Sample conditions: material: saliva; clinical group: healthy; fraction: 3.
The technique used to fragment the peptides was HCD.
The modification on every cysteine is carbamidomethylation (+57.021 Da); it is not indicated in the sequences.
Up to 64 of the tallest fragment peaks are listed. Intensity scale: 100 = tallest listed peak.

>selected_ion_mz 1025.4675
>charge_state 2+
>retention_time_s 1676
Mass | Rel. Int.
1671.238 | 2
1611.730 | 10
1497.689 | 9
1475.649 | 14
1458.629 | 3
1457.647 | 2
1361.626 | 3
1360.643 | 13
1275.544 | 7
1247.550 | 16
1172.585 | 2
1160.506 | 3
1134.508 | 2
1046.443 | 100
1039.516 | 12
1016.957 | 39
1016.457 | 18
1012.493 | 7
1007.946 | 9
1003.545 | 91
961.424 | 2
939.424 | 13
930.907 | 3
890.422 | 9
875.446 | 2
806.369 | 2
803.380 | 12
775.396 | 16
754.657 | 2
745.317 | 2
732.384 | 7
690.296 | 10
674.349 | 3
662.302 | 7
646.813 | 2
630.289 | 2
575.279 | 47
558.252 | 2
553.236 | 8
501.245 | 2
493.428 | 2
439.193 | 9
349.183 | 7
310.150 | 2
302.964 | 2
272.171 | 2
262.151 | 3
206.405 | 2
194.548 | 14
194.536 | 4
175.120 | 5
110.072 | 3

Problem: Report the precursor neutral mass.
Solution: 2048.920 Da = 2 × (m/z − 1.00728).

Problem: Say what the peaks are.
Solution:
y1: 175.120
y2: 262.151
y3: 349.183
y5: 575.279
y6: 674.349
y7: 775.396
y8: 890.422
y11: 1247.550
y12: 1360.643
y13: 1497.689
y14: 1611.730
y14(2+): 806.369
y16(2+): 939.424
b3: 310.150
b4: 439.193
b5: 553.236
b6: 690.296
b7: 803.380
b10: 1160.506
b11: 1275.544
b13: 1475.649
y5-NH3: 558.252
y16-NH3(2+): 930.907
b13-H2O: 1457.647
b13-NH3: 1458.629
a6: 662.302
p-H2O(2+): 1016.457
p-NH3(2+): 1016.957
immonium H: 110.072

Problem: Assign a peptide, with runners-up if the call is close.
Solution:
- ATHENHLNQDDTVPESSR - 99%

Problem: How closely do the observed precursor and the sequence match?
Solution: Using the theoretical m/z of 1025.4647, one obtains an error of +2.8 ppm.

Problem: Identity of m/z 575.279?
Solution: m/z 575.279 is labelled y5, which refers to the last 5 residues (PESSR), charge 1+.